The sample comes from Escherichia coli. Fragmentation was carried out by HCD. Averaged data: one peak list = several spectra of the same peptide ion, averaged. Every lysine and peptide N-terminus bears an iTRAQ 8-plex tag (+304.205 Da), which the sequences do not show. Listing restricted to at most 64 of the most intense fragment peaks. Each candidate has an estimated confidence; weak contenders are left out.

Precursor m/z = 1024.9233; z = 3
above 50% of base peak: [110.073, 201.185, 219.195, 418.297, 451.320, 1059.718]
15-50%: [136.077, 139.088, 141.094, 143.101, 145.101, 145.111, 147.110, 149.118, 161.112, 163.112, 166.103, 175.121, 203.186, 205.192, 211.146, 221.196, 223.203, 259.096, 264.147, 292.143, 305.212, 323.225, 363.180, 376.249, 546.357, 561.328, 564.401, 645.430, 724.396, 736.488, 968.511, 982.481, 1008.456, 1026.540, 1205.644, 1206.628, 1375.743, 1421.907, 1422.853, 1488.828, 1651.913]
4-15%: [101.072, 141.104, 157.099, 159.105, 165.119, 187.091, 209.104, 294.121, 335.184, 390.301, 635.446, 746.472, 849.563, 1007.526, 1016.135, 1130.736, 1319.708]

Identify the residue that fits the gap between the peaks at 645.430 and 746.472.
Difference 101.042, in line with threonine (T) (residue mass 101.048).

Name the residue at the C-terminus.
K, that is, lysine.

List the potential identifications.
IQVTGSEGELGIYPGHAPLLTAIK
Estimated probability: 0.99

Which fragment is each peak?
101.072 [imm(Q)], 110.073 [imm(H)], 136.077 [imm(Y)], 292.143 [int PGH], 305.212 [intact tag], 363.180 [int PGHA], 390.301 [a1], 418.297 [b1], 451.320 [y1], 546.357 [b2], 564.401 [y2], 635.446 [y3], 645.430 [b3], 736.488 [y4], 746.472 [b4], 849.563 [y5], 1007.526 [b17++], 1059.718 [y7], 1130.736 [y8], 1205.644 [b9], 1206.628 [b9 iso1], 1319.708 [y23-NH3++], 1375.743 [b11], 1421.907 [y11], 1488.828 [b12], 1651.913 [b13]

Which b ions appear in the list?
b1, b2, b3, b4, b9, b11, b12, b13 and b17.